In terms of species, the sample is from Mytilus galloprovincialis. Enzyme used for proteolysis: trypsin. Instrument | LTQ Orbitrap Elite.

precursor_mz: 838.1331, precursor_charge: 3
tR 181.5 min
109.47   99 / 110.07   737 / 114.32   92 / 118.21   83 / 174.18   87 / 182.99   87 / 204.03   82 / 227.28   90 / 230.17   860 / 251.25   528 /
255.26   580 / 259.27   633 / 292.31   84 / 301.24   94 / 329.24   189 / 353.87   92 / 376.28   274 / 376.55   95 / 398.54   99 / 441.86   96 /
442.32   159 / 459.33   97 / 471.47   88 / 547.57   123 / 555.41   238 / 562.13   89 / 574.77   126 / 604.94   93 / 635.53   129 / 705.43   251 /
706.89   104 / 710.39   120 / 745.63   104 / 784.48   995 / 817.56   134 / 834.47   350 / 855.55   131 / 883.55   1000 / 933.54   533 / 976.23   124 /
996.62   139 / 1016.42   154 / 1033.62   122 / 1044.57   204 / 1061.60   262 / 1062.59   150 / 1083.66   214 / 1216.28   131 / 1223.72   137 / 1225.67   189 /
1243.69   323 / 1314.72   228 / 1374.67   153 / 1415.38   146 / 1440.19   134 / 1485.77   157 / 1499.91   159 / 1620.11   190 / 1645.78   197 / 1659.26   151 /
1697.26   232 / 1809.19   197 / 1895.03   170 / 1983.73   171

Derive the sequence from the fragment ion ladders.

In neutral form, the 3+ precursor at m/z 838.1331 has a mass of 2511.377 Da.

We read the y series from the C-terminus, starting from water plus a proton (19.018):
y1 376.28: +357.26 = K(+229.16)
y(n) 705.43: +329.15 = an unread stretch
y(n) 834.47: +129.04 = E
y(n) 933.54: +99.07 = V
y(n) 1061.60: +128.06 = Q
Gap from the last y ion to MH+: 1450.78 = an unread stretch

We read the b series from the N-terminus, starting from a proton (1.007):
b1 329.24: +328.23 = V with the terminal +229.16
b2 442.32: +113.08 = L/I
b3 555.41: +113.09 = L/I
b5 784.48: +229.07 = maybe D + N; order not shown
b6 883.55: +99.07 = V
b7 996.62: +113.07 = L/I
b8 1083.66: +87.04 = S
b9 1243.69: +160.03 = C(+57.02)
b10 1314.72: +71.03 = A

Given the precursor mass, the b ion at 1314.72 and the y ion at 1061.60 break bonds that are 137.07 apart: H

Result: (+229.16)-VLL[229.07 Da]VLSC(+57.02)AHQVE[329.15 Da]K(+229.16), incomplete where a mass is shown. Leu and Ile weigh the same, so both are written L.

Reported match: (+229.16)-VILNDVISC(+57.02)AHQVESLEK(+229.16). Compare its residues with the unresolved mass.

229.07 Da is ND, whose residues add up to 229.070.
329.15 Da is SLE, whose residues add up to 329.159.
The peptide's calculated mass is 2511.377 Da.

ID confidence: confident
Assignments: y1 376.28, y4 705.43, y5 834.47, y6 933.54, y7 1061.60, b1 329.24, b2 442.32, b3 555.41, b5 784.48, b6 883.55, b7 996.62, b8 1083.66, b9 1243.69, b10 1314.72, y7-NH3 1044.57, b9-H2O 1225.67, a1 301.24, a6 855.55, Imm-H 110.07, intact tag 230.17